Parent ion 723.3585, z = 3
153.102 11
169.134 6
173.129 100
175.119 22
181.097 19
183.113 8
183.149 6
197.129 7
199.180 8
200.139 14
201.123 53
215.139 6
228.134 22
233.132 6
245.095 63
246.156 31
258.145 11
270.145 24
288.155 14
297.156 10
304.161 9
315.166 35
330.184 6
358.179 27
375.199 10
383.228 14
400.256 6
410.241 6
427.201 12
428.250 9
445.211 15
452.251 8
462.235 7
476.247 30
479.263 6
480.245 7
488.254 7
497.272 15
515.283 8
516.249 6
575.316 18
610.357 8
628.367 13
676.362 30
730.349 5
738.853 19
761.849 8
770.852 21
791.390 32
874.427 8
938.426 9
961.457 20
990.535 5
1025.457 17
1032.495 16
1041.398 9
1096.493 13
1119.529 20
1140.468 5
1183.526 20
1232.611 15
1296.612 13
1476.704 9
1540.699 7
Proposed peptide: SISLNIPM(+15.99)ISASM(+15.99)DTVTEAR
Match probability: 0.99
Theoretical neutral mass: 2167.0501 Da | Intensity explained: 83% | Protein's organism: Aliivibrio salmonicida | Precursor neutral mass: 2167.054 Da | Residues whose order the peaks leave open: S1-I2, L4-N5, P7-M8
Fragment ions: a2 at 173.129, y1 at 175.119, b2-H2O at 183.113, int. LN-CO at 200.139, b2 at 201.123, int. LN at 228.134, int. PM(+15.99) at 245.095, y2 at 246.156, b3-H2O at 270.145, b3 at 288.155, int. SLN-H2O at 297.156, int. SLN at 315.166, int. IPM(+15.99) at 358.179, y3 at 375.199, b4-H2O at 383.228, int. ISLN at 428.250, int. PM(+15.99)IS at 445.211, y4 at 476.247, b5-H2O at 497.272, b5 at 515.283, int. PM(+15.99)ISA at 516.249, y5 at 575.316, b6-H2O at 610.357, b6 at 628.367, y6 at 676.362, y14-CH4SO 2+ at 738.853, y14-H2O 2+ at 761.849, y14 2+ at 770.852, y7 at 791.390, y8-CH4SO at 874.427, y8 at 938.426, y9-CH4SO at 961.457, y9 at 1025.457, y19-NH3 2+ at 1032.495, y10 at 1096.493, y11-CH4SO at 1119.529, y11 at 1183.526, y12-CH4SO at 1232.611, y12 at 1296.612, y14-CH4SO at 1476.704, y14 at 1540.699

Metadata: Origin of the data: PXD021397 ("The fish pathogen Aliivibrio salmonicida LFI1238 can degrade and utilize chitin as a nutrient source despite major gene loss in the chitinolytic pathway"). Source species: Aliivibrio salmonicida LFI1238. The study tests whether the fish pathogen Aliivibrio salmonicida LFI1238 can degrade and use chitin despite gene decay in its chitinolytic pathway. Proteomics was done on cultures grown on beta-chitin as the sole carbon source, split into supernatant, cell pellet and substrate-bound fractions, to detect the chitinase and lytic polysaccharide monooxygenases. Sample conditions: strain: LFI1238; medium: minimal medium with 1% beta-chitin as sole carbon source; time: mid-exponential phase. The proteins were cleaved with trypsin. Instrument: Q Exactive (fragmentation by HCD).